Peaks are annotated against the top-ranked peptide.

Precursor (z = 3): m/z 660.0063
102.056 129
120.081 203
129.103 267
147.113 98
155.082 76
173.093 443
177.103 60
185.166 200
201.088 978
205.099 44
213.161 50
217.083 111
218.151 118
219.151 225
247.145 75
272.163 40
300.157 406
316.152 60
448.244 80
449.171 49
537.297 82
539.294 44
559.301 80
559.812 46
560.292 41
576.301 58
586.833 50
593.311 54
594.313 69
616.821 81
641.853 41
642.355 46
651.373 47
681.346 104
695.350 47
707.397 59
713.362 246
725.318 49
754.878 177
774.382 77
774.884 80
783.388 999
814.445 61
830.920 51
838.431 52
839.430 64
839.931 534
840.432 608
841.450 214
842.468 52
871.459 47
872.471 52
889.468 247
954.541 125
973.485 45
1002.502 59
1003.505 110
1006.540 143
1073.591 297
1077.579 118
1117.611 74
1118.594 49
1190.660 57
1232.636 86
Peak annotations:
ion	m/z
y1	147.113
y2	218.151
y4	448.244
y5	576.301
y6	713.362
y7	841.450
y8	954.541
y9	1117.611
y9++	559.301
y10	1232.636
y10++	616.821
y11++	681.346
y12++	754.878
y13++	783.388
y14++	839.931
y14+++	560.292
y15++	889.468
y15+++	593.311
b2	201.088
b3	300.157
y1-H2O	129.103
y6-H2O	695.350
y13-H2O++	774.382
y14-H2O++	830.920
a2	173.093
a3	272.163
GF-CO internal	177.103
VI-CO internal	185.166
GF internal	205.099
VI internal	213.161
GFED internal	449.171
imm. E	102.056
imm. F	120.081
y13-H2O++ isotope	774.884
y14++ isotope	840.432
ID: AEVIGFEDYLKHQTEAK [very strong]
Modified residues: none
Cleavages seen: 14 of 16
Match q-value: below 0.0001
Protein match: Ribosome-binding ATPase YchF (ychF, A0A4P6HU58)
Position in protein: 325-341
Neutral mass: 1976.997 Da

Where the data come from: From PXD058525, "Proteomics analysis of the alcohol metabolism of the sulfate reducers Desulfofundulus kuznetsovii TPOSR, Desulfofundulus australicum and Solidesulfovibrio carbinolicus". Conditions of this sample: material: cells; genotype: wild type; treatment: electron donor: ethanol; dose: 20 mM; medium: sulfate basal medium with cobalt and vitamin B12; time: mid-exponential phase. Protease for the digest: trypsin. Data were collected with HCD fragmentation on Orbitrap Exploris 480.